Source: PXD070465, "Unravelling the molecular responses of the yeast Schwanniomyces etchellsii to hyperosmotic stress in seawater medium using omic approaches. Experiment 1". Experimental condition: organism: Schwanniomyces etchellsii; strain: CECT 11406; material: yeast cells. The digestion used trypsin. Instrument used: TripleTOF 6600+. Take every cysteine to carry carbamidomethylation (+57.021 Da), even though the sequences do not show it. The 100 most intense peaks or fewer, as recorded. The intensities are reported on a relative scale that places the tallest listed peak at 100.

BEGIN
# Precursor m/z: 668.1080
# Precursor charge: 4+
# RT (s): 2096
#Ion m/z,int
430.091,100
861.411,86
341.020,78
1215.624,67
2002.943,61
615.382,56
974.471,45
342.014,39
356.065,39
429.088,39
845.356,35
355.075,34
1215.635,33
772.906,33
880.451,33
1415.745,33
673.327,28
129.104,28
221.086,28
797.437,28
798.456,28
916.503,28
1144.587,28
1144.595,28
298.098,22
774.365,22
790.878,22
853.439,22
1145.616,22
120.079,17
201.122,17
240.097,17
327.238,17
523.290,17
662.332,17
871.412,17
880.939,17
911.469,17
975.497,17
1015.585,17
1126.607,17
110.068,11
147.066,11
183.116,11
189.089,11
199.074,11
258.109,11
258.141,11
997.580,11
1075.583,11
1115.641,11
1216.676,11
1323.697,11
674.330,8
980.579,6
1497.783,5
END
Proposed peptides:
1. LAIQNLGSISEQSIAGLISTGTHGSSK | 90%
Mods: none
Chemical formula: C113H193N33O41
Monoisotopic mass: 2668.4032 Da
Precursor error: -0.1 ppm
Share of listed intensity explained: 26%
Order taken from the database: L1-S8, S13-I14, G16-I18, G21-K27
Fragment assignments:
673.327,y7
774.365,y8
861.411,y9
1144.595,y12
1215.635,y13
1415.745,y15
880.451,y18++
797.437,b8
997.580,b10
1126.607,b11
129.104,y1-H2O
523.290,b5-NH3
1323.697,b13-H2O
674.330,y7 isotope